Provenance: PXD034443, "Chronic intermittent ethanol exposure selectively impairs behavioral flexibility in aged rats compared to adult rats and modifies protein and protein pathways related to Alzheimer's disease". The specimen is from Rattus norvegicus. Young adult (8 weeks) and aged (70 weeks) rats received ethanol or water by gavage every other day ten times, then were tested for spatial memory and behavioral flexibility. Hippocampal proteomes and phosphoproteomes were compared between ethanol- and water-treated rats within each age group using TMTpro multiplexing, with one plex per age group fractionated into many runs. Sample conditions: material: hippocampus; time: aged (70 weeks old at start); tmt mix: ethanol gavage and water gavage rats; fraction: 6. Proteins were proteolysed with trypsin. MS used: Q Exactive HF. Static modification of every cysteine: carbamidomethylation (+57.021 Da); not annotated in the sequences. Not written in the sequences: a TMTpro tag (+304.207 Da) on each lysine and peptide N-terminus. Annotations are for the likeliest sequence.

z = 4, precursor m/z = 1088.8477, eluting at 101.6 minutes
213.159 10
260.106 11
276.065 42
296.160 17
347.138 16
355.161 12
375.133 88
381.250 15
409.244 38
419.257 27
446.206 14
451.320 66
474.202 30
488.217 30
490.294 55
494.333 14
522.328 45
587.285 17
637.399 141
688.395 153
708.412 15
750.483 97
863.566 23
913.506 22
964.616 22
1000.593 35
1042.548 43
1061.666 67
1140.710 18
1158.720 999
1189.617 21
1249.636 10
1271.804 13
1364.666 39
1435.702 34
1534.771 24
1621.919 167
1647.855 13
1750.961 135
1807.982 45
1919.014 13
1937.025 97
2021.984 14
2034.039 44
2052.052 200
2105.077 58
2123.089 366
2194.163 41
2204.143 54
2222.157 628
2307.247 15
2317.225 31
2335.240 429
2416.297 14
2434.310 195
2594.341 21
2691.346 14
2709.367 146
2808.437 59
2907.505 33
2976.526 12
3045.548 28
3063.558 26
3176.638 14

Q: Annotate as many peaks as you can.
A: VI internal (213.159), VC internal (260.106), CD internal (276.065), PTP internal (296.160), PQE internal (355.161), VCD internal (375.133), LPPT internal (409.244), b1 (419.257), y1 (451.320), VCDV internal (474.202), IVCD internal (488.217), b2 (490.294), y6-H2O^2+ (522.328), y2 (637.399), b4 (688.395), PPTIIW internal (708.412), y3 (750.483), y4 (863.566), b6 (913.506), y5 (964.616), b7 (1042.548), y6 (1061.666), y7-H2O (1140.710), y7 (1158.720), b8 (1189.617), y8 (1271.804), b9 (1621.919), b10 (1750.961), b11 (1807.982), b12-H2O (1919.014), b12 (1937.025), b13-H2O (2034.039), b13 (2052.052), b14-H2O (2105.077), b14 (2123.089), a15 (2194.163), b15-H2O (2204.143), b15 (2222.157), a16 (2307.247), b16-H2O (2317.225), b16 (2335.240), b17-H2O (2416.297), b17 (2434.310), b18 (2594.341), b19-H2O (2691.346), b19 (2709.367), b20 (2808.437), b21 (2907.505), b22-H2O (2976.526), b23-H2O (3063.558), b24-H2O (3176.638)

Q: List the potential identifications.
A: NAPTPQEFKEGEDAVIVCDVVSSLPPTIIWK (confident)